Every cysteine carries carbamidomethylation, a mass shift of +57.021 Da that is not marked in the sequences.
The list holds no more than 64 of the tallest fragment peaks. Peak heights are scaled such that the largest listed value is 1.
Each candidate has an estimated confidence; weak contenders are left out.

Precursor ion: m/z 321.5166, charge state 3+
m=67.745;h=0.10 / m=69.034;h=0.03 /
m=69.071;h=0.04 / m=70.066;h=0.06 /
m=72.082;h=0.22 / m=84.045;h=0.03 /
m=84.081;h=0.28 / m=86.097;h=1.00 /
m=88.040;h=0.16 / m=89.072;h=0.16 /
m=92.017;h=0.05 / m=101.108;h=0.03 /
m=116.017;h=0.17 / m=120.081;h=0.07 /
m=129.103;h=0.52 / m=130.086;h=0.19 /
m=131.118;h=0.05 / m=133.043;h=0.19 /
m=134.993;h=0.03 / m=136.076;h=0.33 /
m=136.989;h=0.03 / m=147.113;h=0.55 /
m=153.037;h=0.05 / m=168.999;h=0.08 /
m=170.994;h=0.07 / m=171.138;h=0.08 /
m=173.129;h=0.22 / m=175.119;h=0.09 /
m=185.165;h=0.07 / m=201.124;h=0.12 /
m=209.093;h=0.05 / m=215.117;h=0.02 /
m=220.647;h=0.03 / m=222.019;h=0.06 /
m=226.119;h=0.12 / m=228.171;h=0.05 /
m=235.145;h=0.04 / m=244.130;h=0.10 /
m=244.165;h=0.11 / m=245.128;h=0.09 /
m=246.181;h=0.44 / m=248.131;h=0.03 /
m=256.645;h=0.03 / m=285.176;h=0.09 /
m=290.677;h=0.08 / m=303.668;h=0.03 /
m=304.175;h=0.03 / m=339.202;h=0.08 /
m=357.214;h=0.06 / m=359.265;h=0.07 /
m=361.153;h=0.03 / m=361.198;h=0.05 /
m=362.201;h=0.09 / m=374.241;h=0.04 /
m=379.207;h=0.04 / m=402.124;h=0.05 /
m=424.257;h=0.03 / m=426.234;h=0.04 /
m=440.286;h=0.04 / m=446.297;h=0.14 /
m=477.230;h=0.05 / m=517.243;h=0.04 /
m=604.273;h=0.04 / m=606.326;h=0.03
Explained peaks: 147.11: y1 +K, 246.18: y2 +V, 359.27: y3 +I, 446.30: y4 +S, 606.33: y5 +C, 303.67: y5++, 424.26: y7++ +KL, 244.13: b2 +DK, 357.21: b3 +L, 517.24: b4 +C, 604.27: b5 +S, 129.10: y1-H2O, 130.09: y1-NH3, 228.17: y2-H2O, 226.12: b2-H2O, 339.20: b3-H2O, 88.04: a1, 173.13: internal SI-CO, 201.12: internal SI, 361.15: internal LCS, 72.08: immonium V, 84.08: immonium K-NH3, 86.10: immonium L/I, 101.11: immonium K, 133.04: immonium C(cam)
Proposed peptide: DKLCSIVK 0.99
Theoretical neutral mass: 961.5267 Da; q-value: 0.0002; Measured neutral mass: 961.528 Da

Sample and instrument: Species listed for the study: Caenorhabditis briggsae and Pristionchus pacificus. Conditions of this sample: material: whole animals (gravid adults); genotype: wild type; treatment: IgG control (rabbit IgG); time: adult; extract: immunoprecipitation. The enzyme used for digestion was trypsin. Mass spectrometer Q Exactive Plus, fragmentation HCD.